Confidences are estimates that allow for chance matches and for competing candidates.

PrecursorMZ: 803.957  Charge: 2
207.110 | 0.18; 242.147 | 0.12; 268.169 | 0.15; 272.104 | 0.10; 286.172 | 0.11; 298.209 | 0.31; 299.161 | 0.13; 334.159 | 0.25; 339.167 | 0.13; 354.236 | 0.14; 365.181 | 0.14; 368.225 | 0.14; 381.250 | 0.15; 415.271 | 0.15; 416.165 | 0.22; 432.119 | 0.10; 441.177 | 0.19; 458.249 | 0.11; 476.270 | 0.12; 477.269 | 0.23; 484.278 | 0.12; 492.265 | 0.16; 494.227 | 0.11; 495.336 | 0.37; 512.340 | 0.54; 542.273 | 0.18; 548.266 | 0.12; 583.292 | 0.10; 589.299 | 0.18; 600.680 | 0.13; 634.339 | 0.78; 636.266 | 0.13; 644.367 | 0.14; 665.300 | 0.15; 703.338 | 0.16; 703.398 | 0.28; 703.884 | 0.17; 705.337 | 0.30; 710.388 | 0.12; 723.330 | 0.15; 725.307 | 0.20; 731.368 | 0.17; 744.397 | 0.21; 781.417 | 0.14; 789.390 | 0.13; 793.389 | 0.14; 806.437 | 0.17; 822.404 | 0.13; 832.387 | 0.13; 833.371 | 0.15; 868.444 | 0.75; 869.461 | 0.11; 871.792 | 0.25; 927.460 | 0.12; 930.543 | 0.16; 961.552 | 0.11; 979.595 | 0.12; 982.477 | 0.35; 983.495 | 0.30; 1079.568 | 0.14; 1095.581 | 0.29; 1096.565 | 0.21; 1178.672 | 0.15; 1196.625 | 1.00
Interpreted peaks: [(298.21, "b3"), (476.27, "y4"), (512.34, "b5"), (634.34, "y6"), (781.42, "y7"), (868.44, "y8"), (982.48, "y9"), (1095.58, "y10"), (1196.63, "y11")]
Peptide candidates:
- ALIITLNSFGTELSK (99%)
Modified residues: none; Formula: C73H123N17O23; Matched intensity: 33%; Source protein: V-type proton ATPase subunit d 2 (Atp6v0d2, Q80SY3); Location: 220-234; Taxon: Mus musculus

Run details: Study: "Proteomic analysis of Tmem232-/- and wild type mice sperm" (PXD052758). Sample: Mus musculus. The sample: material: sperm from caudal epididymis; time: 8 weeks old; multiplexed genotypes: Tmem232 knockout and wild type. Digestion protease: trypsin. Instrument: timsTOF Pro. Fragment m/z values are singly charged equivalents where a charge could be assigned, and as recorded otherwise.